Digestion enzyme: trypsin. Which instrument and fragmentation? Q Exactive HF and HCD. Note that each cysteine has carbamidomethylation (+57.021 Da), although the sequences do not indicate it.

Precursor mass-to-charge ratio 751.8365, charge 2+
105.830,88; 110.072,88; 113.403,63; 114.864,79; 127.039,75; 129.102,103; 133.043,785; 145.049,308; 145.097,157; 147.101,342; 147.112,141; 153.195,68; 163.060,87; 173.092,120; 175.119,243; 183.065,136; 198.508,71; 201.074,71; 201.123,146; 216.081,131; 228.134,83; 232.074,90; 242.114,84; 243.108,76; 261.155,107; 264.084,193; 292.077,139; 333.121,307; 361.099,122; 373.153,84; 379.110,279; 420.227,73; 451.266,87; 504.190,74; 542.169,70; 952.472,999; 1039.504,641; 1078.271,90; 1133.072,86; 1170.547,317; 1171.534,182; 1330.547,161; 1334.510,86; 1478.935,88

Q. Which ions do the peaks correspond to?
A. y8 952.472, immonium C(cam) 133.043, y9 1039.504, y10 1170.547, b3 333.121, internal CMS 379.110, y1 175.119, a2 145.097, internal CMS-H2O 361.099, b2 173.092, y3 451.266

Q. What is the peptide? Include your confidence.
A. TACMSPTSSELYR
Confidence: 99%

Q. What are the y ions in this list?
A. y1, y3, y8, y9 and y10.

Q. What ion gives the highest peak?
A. The signal at m/z 952.472 corresponds to y8, namely the last 8 residues (PTSSELYR), charge 1+.

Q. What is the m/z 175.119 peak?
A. The ion y1 accounts for m/z 175.119: the last residue (R), charge 1+.